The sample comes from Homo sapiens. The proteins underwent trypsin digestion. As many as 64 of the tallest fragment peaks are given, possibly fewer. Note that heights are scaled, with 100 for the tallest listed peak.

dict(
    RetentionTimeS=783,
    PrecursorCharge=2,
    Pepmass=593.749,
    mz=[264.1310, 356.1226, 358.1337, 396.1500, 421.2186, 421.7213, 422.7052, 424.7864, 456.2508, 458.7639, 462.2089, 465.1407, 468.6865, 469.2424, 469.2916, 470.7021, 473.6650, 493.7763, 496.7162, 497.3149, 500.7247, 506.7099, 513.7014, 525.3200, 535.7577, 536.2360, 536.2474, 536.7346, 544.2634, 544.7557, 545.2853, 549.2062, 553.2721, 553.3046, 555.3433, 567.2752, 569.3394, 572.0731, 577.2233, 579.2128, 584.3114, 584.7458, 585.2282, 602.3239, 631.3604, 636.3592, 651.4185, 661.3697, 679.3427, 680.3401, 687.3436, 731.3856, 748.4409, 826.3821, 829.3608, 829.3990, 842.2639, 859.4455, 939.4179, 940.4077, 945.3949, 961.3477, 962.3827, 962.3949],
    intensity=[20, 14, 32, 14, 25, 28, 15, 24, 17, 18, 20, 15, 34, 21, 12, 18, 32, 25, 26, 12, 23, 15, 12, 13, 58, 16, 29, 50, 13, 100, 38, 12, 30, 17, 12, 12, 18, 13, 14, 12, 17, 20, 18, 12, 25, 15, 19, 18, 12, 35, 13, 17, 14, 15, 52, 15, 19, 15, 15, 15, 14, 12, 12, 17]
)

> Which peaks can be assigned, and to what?
358.1337	b(3)
469.2916	y(4)-H3PO4
470.7021	y(7)-NH3++
536.2360	y(8)++
544.7557	prec-H3PO4++
567.2752	y(4)
584.3114	y(5)-H3PO4
584.7458	prec-H2O++
585.2282	prec-NH3++
731.3856	y(6)-H3PO4
829.3608	y(6)
859.4455	y(7)-H3PO4
939.4179	y(7)-H2O
940.4077	y(7)-NH3

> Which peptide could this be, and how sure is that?
DNQFDS(+79.97)PKR
Probability correct: 0.99
Not ruled out: n/a

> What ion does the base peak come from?
What appears at m/z 544.7557 is prec-H3PO4++, namely the whole peptide after loss of phosphoric acid.

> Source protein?
Insulin receptor substrate 4 (IRS4, O14654), residues 1247 to 1255.